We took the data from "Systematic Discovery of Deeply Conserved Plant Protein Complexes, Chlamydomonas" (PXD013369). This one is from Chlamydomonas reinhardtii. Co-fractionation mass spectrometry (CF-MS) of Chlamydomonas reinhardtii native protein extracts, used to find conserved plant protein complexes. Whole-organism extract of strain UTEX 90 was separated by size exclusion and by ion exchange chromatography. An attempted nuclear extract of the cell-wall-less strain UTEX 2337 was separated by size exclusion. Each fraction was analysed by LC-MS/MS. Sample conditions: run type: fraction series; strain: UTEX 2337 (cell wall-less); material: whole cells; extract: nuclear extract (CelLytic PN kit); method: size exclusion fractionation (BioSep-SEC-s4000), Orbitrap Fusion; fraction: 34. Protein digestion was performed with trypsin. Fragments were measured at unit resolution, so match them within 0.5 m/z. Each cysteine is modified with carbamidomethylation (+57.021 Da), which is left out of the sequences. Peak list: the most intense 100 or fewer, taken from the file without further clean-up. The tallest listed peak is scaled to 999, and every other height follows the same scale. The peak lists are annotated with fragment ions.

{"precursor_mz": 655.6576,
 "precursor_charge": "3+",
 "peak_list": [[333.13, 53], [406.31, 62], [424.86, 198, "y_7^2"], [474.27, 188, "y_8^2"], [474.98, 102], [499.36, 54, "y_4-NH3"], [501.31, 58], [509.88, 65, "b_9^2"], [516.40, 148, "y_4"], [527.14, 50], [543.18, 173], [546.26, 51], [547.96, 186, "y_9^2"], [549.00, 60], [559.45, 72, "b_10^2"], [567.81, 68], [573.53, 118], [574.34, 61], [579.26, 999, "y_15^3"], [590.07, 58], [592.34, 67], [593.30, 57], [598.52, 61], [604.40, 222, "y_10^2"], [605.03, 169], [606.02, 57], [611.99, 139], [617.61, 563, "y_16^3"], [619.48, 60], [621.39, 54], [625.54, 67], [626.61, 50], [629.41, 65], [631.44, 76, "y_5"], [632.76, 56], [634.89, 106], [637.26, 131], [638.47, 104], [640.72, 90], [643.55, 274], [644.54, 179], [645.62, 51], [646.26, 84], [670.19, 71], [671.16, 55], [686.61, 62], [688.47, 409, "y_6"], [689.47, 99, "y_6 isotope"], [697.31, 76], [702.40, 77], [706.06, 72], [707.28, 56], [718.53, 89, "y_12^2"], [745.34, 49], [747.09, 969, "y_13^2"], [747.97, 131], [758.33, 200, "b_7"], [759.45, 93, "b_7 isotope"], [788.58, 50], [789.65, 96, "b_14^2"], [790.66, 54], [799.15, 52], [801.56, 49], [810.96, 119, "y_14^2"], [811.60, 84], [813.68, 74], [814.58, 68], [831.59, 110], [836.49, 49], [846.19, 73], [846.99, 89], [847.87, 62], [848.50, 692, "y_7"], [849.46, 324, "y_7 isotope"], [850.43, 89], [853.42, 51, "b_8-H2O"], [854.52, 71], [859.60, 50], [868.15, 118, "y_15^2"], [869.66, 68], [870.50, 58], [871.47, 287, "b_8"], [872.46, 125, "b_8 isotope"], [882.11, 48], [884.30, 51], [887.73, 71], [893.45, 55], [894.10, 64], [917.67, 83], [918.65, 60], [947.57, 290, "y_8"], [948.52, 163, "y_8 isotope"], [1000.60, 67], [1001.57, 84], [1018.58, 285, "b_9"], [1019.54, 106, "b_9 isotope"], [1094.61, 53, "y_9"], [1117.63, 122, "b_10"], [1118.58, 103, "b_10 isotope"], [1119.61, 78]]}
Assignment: DDNKGLDLFVCGDQIKK
Certainty: 0.99
Modified residues: only the fixed ones
Error: -8.3 ppm
Intensity explained: 59%
Bonds covered: 13 of 16
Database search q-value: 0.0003
Protein match: aspartate-semialdehyde dehydrogenase (CHLRE_09g389689v5, A8J173)
Location: 340-356
Taxon: Chlamydomonas reinhardtii
Stretches of unproven order: L6-D7, I15-K17